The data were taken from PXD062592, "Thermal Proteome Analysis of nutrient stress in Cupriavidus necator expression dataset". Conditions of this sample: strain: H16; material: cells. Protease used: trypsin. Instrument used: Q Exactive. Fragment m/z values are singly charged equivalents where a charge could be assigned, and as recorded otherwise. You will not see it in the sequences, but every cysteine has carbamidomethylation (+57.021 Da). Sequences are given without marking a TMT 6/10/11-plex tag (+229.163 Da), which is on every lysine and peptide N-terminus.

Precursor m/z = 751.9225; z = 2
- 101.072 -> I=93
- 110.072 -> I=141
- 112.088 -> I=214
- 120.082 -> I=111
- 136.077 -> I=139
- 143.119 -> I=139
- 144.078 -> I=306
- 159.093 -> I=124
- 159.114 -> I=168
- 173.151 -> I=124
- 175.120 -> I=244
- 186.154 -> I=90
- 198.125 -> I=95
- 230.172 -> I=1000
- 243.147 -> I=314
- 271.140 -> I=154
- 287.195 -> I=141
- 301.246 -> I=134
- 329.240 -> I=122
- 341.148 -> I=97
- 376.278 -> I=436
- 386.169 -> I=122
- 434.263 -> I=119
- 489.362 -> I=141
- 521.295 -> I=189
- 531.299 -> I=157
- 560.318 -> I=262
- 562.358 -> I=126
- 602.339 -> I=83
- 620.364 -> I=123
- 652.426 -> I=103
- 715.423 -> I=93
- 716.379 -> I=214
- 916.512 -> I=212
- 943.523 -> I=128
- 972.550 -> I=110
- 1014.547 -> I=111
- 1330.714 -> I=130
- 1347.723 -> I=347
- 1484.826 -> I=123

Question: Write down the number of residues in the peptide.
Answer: Length: 12 residues.

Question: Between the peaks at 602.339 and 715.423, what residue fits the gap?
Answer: Measured gap 113.084 versus residue mass 113.084: a match to leucine or isoleucine (L/I).

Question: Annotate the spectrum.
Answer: y(1) +R 175.120, y(5) 560.318, y(9) 972.550, b(1) +V 329.240, b(3) +SD 531.299, b(4) +A 602.339, b(5) +L 715.423, a(1) 301.246, immonium R-NH3 112.088, intact tag 230.172

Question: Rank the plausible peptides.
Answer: VSDALLDASLNR
Reliability: 0.99
Lower-ranked matches: none found

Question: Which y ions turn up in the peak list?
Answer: y1, y5 and y9.

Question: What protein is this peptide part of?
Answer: Alpha/beta hydrolase (H16_A1312, Q0KC19), residues 129 to 140.

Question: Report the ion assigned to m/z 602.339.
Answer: At m/z 602.339 the ion is b(4), which denotes the first 4 residues (VSDA), charge 1+.